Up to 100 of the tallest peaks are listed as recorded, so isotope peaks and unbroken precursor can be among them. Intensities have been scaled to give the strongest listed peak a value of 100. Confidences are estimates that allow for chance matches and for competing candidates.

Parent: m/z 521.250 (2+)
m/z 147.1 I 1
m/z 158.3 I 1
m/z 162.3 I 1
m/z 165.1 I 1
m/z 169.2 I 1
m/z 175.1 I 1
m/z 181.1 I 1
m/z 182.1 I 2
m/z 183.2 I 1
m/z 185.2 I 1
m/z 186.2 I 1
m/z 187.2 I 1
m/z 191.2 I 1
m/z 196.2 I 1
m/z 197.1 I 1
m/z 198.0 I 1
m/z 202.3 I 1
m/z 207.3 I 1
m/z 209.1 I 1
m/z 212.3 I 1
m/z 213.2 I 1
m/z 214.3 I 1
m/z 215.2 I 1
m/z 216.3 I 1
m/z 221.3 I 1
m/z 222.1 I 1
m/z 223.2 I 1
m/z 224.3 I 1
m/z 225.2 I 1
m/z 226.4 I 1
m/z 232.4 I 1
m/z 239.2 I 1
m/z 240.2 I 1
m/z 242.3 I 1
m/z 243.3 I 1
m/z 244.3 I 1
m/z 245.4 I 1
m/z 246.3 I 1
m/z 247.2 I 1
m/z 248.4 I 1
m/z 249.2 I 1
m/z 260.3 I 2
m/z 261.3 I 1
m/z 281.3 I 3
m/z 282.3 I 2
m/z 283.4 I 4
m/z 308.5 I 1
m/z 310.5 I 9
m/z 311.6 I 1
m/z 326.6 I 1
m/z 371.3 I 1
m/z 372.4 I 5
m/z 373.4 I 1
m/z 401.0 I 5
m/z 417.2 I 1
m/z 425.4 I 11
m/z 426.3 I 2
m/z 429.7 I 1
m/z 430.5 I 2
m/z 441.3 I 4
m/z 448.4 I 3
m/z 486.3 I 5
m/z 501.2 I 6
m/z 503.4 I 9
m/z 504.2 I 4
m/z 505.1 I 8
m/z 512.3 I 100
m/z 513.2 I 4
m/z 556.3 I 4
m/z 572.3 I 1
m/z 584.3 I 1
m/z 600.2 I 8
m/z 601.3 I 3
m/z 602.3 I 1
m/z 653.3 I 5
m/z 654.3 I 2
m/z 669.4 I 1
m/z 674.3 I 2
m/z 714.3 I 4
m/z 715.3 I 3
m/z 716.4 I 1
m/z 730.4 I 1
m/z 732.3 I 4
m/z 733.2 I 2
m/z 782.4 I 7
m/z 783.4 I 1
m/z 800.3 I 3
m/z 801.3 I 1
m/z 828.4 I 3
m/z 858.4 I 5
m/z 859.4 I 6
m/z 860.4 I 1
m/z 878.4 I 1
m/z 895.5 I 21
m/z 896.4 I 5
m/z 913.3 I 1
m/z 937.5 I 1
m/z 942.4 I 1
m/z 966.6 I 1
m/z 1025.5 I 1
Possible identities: {"QIM(+15.99)EVDYK": "firm, 99%"}
Bond coverage: 5 of 7
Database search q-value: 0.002
Neutral mass: 1040.485 Da
Residues the ladder does not order: Q1-I2, E4-V5
What each peak is: 512.3 prec-H2O++ | 895.5 b7 | 425.4 y3 | 600.2 b5-NH3 | 782.4 y6-H2O | 501.2 b4-NH3 | 653.3 y5 | 732.3 b6 | 714.3 b6-H2O | 800.3 y6 | 601.3 b5-NH3 13C | 426.3 y3 13C | 654.3 y5 13C | 733.2 b6 13C | 783.4 y6-H2O 13C | 801.3 y6 13C

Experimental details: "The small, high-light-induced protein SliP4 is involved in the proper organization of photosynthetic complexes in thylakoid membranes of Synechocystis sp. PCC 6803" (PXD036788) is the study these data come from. The sample comes from Synechocystis sp. PCC 6803. Peptides were produced with trypsin as the protease. The mass spectrometer was LTQ Orbitrap Velos. Fragment m/z values are accurate only to about 0.5.